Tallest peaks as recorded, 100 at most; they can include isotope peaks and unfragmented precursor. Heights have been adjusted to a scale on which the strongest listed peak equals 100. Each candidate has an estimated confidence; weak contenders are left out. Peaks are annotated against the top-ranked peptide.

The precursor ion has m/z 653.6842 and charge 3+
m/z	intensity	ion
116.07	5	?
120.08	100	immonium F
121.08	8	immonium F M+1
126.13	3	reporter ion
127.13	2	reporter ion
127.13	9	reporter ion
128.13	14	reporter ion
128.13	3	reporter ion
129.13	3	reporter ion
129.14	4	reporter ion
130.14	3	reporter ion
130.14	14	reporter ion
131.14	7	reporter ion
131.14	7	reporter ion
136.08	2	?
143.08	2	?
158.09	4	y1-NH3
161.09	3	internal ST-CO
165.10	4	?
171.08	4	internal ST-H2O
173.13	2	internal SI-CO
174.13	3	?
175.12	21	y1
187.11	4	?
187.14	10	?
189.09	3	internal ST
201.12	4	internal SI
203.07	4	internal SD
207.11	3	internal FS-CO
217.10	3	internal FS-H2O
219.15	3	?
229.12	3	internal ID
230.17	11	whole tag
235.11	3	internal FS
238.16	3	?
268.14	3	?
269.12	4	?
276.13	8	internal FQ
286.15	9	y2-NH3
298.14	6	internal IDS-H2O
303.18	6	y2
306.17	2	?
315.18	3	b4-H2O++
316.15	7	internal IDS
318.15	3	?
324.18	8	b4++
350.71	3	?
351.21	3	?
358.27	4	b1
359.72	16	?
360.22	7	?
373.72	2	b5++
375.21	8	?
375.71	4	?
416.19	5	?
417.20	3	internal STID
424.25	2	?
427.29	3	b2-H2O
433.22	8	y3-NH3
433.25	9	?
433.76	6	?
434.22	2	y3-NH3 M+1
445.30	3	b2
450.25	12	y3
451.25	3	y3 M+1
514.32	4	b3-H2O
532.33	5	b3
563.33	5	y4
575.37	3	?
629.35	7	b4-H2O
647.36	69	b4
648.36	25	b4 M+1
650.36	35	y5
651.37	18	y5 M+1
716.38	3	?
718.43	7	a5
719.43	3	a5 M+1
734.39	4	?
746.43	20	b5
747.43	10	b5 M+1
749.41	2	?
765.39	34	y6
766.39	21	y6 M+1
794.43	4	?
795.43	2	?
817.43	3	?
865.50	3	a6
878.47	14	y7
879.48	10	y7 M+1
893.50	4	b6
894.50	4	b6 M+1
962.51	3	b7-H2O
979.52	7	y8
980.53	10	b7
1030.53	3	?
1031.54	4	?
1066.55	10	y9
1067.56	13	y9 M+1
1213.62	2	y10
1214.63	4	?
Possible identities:
#1 (+229.16)-KSSDVFSTIDSIFQR | moderate
#2 K(+229.16)SSDVFSTIDSIFQR | very low
Protein's organism: Drosophila melanogaster
Measured neutral mass: 1958.031 Da

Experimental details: Source organism: Drosophila melanogaster. Recorded for this sample: extract: iPOND streptavidin pull-down of EdU-labelled nascent chromatin; multiplexed conditions: EdU pulse and thymidine chase replicates. Digested with trypsin. These are HCD spectra.